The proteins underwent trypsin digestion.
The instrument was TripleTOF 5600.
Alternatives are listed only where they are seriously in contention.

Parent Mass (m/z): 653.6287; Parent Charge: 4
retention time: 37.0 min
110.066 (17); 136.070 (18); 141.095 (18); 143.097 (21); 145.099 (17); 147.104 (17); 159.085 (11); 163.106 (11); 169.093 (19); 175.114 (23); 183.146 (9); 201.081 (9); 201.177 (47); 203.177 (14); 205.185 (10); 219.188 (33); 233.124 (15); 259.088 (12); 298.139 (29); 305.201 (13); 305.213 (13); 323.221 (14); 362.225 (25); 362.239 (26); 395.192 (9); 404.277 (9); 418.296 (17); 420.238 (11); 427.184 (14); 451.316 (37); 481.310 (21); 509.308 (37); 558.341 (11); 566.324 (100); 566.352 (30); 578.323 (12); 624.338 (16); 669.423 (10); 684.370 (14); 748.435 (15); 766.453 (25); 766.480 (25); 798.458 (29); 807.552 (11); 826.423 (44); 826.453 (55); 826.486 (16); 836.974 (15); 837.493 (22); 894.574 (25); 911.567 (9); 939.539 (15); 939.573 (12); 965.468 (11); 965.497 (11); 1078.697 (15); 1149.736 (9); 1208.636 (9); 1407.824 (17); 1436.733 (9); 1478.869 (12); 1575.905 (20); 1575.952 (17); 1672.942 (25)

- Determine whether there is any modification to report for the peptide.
  Yes, it carries an iTRAQ 8-plex tag on the N-terminus and an iTRAQ 8-plex tag on K18.

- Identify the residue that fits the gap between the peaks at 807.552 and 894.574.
  It works out to 87.022, which fits serine (S) (residue mass 87.032).

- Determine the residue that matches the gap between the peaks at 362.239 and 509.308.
  Gap 147.069: phenylalanine (F), residue mass 147.068.

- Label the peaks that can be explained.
    305.213 intact tag
  362.239 b1
  404.277 y4(2+)
  427.184 internal-PAEE
  481.310 a2
  509.308 b2
  566.324 b3
  566.352 y8-H2O(2+)
  798.458 a5
  807.552 y4
  826.453 b5
  836.974 y13(2+)
  894.574 y5
  939.539 b6
  1078.697 y7
  1149.736 y8
  1407.824 y10
  1478.869 y11
  1575.905 y12
  1672.942 y13

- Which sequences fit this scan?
  [+304.2054]-GFGPYLPPAEEAAISSLK[+304.2054]R
Estimated confidence: 99%

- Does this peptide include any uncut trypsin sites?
  1 found, after K18.

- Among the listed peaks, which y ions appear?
  y4, y5, y7, y8, y10, y11, y12 and y13.

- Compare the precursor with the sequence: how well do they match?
  The mass error is +8.6 ppm, as the calculated m/z is 653.6231.